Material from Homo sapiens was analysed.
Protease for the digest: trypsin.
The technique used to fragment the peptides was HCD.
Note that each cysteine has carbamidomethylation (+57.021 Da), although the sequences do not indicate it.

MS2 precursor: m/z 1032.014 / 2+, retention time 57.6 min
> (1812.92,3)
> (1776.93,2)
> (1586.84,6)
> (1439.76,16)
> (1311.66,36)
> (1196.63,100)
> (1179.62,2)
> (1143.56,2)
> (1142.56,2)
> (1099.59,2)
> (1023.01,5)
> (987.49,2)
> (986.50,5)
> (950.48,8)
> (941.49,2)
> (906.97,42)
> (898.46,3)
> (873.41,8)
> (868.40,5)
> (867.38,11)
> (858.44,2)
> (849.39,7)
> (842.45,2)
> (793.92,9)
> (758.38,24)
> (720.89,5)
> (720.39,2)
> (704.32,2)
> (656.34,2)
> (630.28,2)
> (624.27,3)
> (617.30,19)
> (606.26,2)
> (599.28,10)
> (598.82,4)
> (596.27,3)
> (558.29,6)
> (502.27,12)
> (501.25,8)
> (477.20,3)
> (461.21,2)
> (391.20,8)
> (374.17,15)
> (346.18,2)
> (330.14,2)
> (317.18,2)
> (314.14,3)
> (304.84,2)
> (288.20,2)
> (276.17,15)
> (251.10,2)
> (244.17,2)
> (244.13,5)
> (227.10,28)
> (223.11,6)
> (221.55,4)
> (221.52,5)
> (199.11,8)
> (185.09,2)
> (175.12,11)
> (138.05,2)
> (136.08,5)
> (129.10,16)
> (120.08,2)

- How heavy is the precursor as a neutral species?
  2062.013 Da, the result of (m/z minus 1.00728) times 2.

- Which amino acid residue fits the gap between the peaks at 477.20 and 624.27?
  The match is phenylalanine (F): gap 147.07, residue mass 147.07.

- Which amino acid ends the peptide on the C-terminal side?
  Arginine, symbol R.

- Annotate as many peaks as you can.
  175.12 -> y1 +R; 501.25 -> y3 +YY; 630.28 -> y4 +E; 758.38 -> y5 +K; 873.41 -> y6 +D; 986.50 -> y7 +I; 1099.59 -> y8 +L; 1196.63 -> y9 +P; 598.82 -> y9++; 1311.66 -> y10 +D; 656.34 -> y10++; 1439.76 -> y11 +K; 720.39 -> y11++; 1586.84 -> y12 +F; 793.92 -> y12++; 858.44 -> y13++ +E; 1812.92 -> y14 +P; 906.97 -> y14++; 950.48 -> y15++ +S; 251.10 -> b2 +YS; 477.20 -> b4 +PE; 624.27 -> b5 +F; 867.38 -> b7 +KD; 1179.62 -> y9-NH3; 898.46 -> y14-NH3++; 941.49 -> y15-H2O++; 330.14 -> b3-H2O; 606.26 -> b5-H2O; 849.39 -> b7-H2O; 223.11 -> a2; 1023.01 -> p-H2O++; 185.09 -> SP internal; 199.11 -> PE-CO internal; 227.10 -> PE internal; 244.13 -> KD internal; 276.17 -> FK internal; 314.14 -> SPE internal; 374.17 -> PEF internal; 391.20 -> FKD internal; 461.21 -> SPEF internal; 502.27 -> PEFK internal; 617.30 -> PEFKD internal; 120.08 -> imm. F; 136.08 -> imm. Y

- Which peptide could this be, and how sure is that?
  YSPEFKDPLIDKEYYR (prob. 99%)